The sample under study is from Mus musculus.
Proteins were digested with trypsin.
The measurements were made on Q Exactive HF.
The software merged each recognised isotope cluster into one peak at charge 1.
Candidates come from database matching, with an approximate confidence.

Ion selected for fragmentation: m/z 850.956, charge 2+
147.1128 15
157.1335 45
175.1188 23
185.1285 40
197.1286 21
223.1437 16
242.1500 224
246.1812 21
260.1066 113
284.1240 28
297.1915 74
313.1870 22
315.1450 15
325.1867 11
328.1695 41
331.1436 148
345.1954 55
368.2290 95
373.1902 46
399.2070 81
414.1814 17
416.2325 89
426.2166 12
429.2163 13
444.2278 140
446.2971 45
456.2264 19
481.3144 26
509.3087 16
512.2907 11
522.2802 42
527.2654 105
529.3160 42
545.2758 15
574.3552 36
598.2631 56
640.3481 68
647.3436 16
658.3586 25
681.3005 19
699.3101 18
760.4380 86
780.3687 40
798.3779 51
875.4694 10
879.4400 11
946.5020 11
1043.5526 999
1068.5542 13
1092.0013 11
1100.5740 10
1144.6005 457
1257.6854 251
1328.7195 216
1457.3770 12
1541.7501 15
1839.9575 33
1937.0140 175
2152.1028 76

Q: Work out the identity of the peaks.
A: 147.11 is y1; 157.13 is a2; 185.13 is b2; 242.15 is b3; 246.18 is y2; 260.11 is int AGM; 284.12 is int PAD; 315.15 is int WQ; 331.14 is int AGMA; 345.20 is a4; 373.19 is b4; 416.23 is a5; 426.22 is b5-H2O; 444.23 is b5; 446.30 is y4; 522.28 is y9++; 574.36 is y5; 598.26 is int PADWQ; 640.35 is b7-H2O; 658.36 is b7; 699.31 is int PADWQT; 760.44 is y6; 875.47 is y7; 946.50 is y8; 1043.55 is y9; 1144.60 is y10; 1257.69 is y11; 1328.72 is y12

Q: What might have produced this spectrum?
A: LAGMALTPADWQTVVK
ID confidence: 99%